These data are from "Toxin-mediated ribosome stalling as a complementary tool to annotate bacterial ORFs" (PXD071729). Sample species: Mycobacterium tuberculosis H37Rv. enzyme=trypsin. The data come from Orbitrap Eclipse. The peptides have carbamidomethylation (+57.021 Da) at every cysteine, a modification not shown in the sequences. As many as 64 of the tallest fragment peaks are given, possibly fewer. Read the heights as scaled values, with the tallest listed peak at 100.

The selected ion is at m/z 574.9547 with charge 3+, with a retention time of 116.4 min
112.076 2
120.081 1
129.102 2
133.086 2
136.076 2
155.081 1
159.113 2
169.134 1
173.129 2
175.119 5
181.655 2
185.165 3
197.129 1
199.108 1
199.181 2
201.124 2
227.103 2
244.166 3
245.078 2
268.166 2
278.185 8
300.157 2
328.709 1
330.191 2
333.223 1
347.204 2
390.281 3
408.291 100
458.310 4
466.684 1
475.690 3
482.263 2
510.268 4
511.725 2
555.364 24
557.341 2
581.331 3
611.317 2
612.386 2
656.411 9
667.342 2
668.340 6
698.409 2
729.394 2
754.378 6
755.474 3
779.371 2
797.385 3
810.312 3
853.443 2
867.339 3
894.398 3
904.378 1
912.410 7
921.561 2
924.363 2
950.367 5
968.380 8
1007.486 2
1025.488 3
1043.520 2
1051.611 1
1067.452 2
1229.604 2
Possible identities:
1. M(ox)FRDEDGTVTPGILR	0.99
Molecular formula: C73H119N21O25S; Calculated mass: 1721.8407 Da; Explained intensity: 28%; Bonds covered: 7 of 14; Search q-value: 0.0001; Protein match: 2-oxoadipate dioxygenase/decarboxylase (Rv3292, P9WL01); Position in protein: 277-291; Organism: Mycobacterium tuberculosis; Order taken from the database: M1-D6, G12-L14
Peak labels:
112.076 2 n/a
120.081 1 imm. F
129.102 2 n/a
133.086 2 n/a
136.076 2 n/a
155.081 1 n/a
159.113 2 n/a
169.134 1 n/a
173.129 2 n/a
175.119 5 y_1
181.655 2 n/a
185.165 3 n/a
197.129 1 n/a
199.108 1 n/a
199.181 2 n/a
201.124 2 n/a
227.103 2 n/a
244.166 3 n/a
245.078 2 n/a
268.166 2 internal PGI
278.185 8 y_5^2+
300.157 2 n/a
328.709 1 y_6^2+
330.191 2 n/a
333.223 1 n/a
347.204 2 n/a
390.281 3 n/a
408.291 100 n/a
458.310 4 y_4
466.684 1 n/a
475.690 3 b_8-18^2+
482.263 2 n/a
510.268 4 n/a
511.725 2 n/a
555.364 24 y_5
557.341 2 n/a
581.331 3 n/a
611.317 2 n/a
612.386 2 n/a
656.411 9 y_6
667.342 2 n/a
668.340 6 n/a
698.409 2 n/a
729.394 2 n/a
754.378 6 n/a
755.474 3 y_7
779.371 2 n/a
797.385 3 n/a
810.312 3 b_6
853.443 2 n/a
867.339 3 b_7
894.398 3 n/a
904.378 1 b_8-64
912.410 7 n/a
921.561 2 n/a
924.363 2 n/a
950.367 5 b_8-18
968.380 8 b_8
1007.486 2 n/a
1025.488 3 n/a
1043.520 2 n/a
1051.611 1 n/a
1067.452 2 b_9
1229.604 2 n/a